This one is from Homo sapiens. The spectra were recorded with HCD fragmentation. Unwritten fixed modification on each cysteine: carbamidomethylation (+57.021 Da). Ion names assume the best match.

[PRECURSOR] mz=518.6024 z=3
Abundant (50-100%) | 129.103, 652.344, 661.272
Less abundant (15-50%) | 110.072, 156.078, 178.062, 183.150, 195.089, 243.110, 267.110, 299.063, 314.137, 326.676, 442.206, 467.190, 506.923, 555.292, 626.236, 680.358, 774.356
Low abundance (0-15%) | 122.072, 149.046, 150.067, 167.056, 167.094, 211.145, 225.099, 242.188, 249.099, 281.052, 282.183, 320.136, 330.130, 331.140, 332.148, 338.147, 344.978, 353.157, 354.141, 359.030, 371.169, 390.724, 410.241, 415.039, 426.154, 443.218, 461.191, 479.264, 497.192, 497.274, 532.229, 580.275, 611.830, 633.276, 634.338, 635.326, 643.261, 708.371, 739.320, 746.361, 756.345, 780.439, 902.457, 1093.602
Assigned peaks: y1 (156.078), y2 (243.110), y3 (371.169), y4 (442.206), y5 (555.292), y6 (652.344), y6^2+ (326.676), y7 (780.439), y7^2+ (390.724), y10 (1093.602), y11^2+ (611.830), y12^2+ (680.358), b2 (195.089), b3 (332.148), b4 (461.191), b5 (532.229), b6 (661.272), b6^2+ (331.140), b7 (774.356), b8 (902.457), y2-18 (225.099), y3-18 (353.157), y3-17 (354.141), y6-18 (634.338), b3-18 (314.137), b6-18 (643.261), b7-18 (756.345), b8-17^2+ (443.218), a2 (167.094), a6 (633.276), a7 (746.361), internal PL-28 (183.150), internal PL (211.145), internal IK (242.188), internal HE-18 (249.099), internal HE (267.110), internal PLA (282.183), internal HEA-18 (320.136), internal EAE (330.130), internal HEA (338.147), internal PLAQ (410.241), internal HEAE (467.190), internal PLAQS (497.274), H immonium (110.072)
Best match: GHHEAEIKPLAQSH
Match confidence: very strong
Could also be: n/a
Monoisotopic mass: 1552.7746 Da
Precursor error: +6.9 ppm
Matched intensity: 73%
Protein's organism: Homo sapiens
Precursor neutral mass: 1552.785 Da
Order not fixed by the main ion series: G1-H2